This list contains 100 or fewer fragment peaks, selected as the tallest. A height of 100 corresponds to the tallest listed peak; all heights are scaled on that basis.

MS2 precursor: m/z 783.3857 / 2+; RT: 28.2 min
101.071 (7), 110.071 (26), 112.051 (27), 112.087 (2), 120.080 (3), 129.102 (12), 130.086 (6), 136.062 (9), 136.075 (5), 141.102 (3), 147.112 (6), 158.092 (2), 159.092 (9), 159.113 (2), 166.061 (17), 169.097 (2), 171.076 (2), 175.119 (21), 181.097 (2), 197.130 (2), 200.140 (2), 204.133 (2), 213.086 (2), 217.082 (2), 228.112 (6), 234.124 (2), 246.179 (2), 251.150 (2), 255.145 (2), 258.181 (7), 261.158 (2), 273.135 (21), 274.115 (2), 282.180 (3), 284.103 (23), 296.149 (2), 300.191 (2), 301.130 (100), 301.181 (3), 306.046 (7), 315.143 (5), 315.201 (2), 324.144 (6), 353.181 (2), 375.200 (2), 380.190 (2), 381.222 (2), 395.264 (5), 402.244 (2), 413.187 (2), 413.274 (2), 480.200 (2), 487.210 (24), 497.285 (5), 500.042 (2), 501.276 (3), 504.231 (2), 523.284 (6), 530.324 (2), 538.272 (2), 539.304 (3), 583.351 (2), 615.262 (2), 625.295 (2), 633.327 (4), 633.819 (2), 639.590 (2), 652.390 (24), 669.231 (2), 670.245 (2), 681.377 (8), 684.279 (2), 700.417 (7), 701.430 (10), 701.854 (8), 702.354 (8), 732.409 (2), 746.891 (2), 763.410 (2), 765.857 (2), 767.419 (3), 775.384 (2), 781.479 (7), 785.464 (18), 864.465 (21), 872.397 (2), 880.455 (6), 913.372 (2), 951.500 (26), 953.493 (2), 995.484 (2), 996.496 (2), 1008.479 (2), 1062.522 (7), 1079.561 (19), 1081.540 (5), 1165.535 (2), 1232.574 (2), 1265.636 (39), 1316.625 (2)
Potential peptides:
1. YHWQSPDIHQVR - very high
Mods: none
Monoisotopic mass: 1564.7535 Da
Source protein: GDP-fucose protein O-fucosyltransferase 2 (POFUT2, Q9Y2G5)
Position in protein: 90-101
Precursor neutral mass: 1564.757 Da
Ion assignments: 175.119 is y1, 402.244 is y3, 539.304 is y4, 652.390 is y5, 767.419 is y6, 864.465 is y7, 951.500 is y8, 1079.561 is y9, 1265.636 is y10, 633.327 is y10(2+), 701.854 is y11(2+), 301.130 is b2, 487.210 is b3, 615.262 is b4, 158.092 is y1-NH3, 1062.522 is y9-NH3, 273.135 is a2, 213.086 is int(PD), 251.150 is int(IH), 296.149 is int(HW-CO), 315.143 is int(WQ), 324.144 is int(HW), 101.071 is immonium Q, 110.071 is immonium H, 112.087 is immonium R-NH3, 136.075 is immonium Y, 159.092 is immonium W, 702.354 is y11(2+)+i

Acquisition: Sample from Homo sapiens. The sample: run type: fraction series; strain: MHCC97H; material: cells; health: hepatocellular carcinoma; method: Q Exactive, data-dependent LC-MS/MS. For these spectra the fragmentation method was HCD.